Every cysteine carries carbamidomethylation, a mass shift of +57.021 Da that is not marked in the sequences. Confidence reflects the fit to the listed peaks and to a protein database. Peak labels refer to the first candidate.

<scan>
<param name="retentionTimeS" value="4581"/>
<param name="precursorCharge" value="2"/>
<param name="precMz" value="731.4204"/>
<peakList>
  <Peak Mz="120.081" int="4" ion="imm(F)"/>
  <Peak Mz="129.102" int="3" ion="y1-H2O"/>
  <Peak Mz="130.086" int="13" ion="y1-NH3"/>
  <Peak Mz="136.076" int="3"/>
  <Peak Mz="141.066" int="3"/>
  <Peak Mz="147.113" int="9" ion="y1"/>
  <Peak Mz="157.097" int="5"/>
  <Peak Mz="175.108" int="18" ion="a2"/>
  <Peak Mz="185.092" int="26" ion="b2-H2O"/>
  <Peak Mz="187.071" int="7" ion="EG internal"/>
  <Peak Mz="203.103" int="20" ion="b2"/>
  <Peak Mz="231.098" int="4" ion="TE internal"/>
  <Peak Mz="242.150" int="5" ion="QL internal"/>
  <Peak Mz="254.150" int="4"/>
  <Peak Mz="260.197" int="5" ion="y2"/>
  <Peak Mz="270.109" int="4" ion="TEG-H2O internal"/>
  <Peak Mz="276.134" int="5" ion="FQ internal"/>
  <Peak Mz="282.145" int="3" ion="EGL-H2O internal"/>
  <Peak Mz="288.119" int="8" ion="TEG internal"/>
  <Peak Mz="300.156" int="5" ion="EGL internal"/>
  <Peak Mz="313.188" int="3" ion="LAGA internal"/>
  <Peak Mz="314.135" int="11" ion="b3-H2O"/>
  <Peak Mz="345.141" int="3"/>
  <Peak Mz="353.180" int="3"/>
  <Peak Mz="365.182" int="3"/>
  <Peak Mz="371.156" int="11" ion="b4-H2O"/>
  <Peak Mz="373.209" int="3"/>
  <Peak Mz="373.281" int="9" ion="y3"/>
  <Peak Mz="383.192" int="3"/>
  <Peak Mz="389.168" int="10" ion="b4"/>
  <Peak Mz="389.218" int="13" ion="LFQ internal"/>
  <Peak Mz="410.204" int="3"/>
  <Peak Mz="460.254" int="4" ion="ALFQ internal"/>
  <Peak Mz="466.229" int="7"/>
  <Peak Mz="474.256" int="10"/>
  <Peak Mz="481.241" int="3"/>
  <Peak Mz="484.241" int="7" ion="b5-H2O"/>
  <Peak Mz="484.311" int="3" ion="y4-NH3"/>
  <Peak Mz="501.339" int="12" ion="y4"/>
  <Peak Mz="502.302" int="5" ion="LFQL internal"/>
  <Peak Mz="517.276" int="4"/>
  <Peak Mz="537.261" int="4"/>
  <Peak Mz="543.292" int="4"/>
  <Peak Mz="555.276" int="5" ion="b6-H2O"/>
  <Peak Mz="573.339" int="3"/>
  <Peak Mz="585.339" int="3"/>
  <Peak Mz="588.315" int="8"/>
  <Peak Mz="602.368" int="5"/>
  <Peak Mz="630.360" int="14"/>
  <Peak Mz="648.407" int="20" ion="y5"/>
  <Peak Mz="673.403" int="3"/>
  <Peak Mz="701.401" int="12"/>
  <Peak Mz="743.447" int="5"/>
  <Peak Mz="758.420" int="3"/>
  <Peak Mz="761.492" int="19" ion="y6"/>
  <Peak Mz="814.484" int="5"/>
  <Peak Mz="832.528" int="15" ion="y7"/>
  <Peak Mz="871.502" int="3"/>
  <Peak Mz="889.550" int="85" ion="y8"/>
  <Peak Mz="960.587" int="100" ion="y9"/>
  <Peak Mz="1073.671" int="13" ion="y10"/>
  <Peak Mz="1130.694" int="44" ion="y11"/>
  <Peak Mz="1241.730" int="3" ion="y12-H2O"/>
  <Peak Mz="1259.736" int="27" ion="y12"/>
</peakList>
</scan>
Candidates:
#1 TTEGLAGALFQLIK [0.99]
Error: +1.6 ppm | Intensity explained: 82% | Backbone bonds with an ion: 12 of 13 | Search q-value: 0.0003 | Neutral mass: 1460.826 Da | Stretches of unproven order: none

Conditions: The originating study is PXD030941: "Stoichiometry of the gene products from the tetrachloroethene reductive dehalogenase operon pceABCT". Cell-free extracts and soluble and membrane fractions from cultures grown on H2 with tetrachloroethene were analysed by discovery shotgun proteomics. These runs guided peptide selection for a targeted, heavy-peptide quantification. The proteins underwent trypsin digestion. The measurements were made on Orbitrap Exploris 480.